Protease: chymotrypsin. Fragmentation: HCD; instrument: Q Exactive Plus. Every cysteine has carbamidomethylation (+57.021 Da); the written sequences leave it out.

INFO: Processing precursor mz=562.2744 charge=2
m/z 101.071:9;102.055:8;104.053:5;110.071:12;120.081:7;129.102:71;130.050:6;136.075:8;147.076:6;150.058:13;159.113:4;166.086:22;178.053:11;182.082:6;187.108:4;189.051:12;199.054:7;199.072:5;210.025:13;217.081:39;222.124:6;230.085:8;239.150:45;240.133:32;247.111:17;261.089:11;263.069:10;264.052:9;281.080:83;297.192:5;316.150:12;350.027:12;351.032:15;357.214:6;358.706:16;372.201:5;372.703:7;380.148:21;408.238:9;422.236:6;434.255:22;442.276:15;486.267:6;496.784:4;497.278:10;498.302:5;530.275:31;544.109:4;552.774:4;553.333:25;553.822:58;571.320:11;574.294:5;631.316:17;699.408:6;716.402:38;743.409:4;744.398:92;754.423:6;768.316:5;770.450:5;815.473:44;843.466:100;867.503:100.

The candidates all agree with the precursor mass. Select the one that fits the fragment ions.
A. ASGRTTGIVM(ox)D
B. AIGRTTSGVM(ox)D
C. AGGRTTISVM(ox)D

Option A: ASGRTTGIVM(ox)D.

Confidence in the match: near certain
Fragment annotation: 104.053 = imm(M), 217.081 = y2-CH4SO, 263.069 = y2-H2O, 281.080 = y2, 316.150 = y3-CH4SO, 372.201 = b4, 372.703 = b8^2, 380.148 = y3, 422.236 = b9^2, 530.275 = p-CH4SO^2, 574.294 = b6, 631.316 = b7, 716.402 = a8, 744.398 = b8, 815.473 = a9, 843.466 = b9